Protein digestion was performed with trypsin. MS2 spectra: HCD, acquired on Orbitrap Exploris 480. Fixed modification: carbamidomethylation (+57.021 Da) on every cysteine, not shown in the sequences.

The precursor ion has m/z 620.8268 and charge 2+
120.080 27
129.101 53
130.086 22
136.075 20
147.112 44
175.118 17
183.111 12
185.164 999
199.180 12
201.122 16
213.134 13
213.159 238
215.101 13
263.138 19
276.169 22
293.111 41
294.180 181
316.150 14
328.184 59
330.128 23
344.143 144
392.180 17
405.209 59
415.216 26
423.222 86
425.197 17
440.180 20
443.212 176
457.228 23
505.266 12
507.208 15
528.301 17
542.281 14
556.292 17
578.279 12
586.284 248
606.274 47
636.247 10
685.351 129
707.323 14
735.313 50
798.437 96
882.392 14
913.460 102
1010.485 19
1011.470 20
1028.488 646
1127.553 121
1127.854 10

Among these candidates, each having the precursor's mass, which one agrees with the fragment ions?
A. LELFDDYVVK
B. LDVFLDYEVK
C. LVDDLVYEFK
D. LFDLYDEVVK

The answer is LVDDLVYEFK, option C. b and y ions matched: 2 for A, 5 for B, 14 for C and 2 for D.

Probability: 99%
Fragment matches: 120.080 immonium F, 129.101 y1-18, 130.086 y1-17, 136.075 immonium Y, 147.112 y1, 185.164 a2, 213.159 b2, 215.101 VD internal, 263.138 VY internal, 276.169 y2-18, 293.111 YE internal, 294.180 y2, 328.184 b3, 330.128 VDD internal, 344.143 DDL internal, 392.180 VYE internal, 405.209 y3-18, 415.216 a4, 423.222 y3, 425.197 b4-18, 440.180 YEF internal, 443.212 b4, 457.228 y7^2, 505.266 LVYE internal, 528.301 a5, 556.292 b5, 586.284 y4, 685.351 y5, 798.437 y6, 913.460 y7, 1010.485 y8-18, 1011.470 y8-17, 1028.488 y8, 1127.553 y9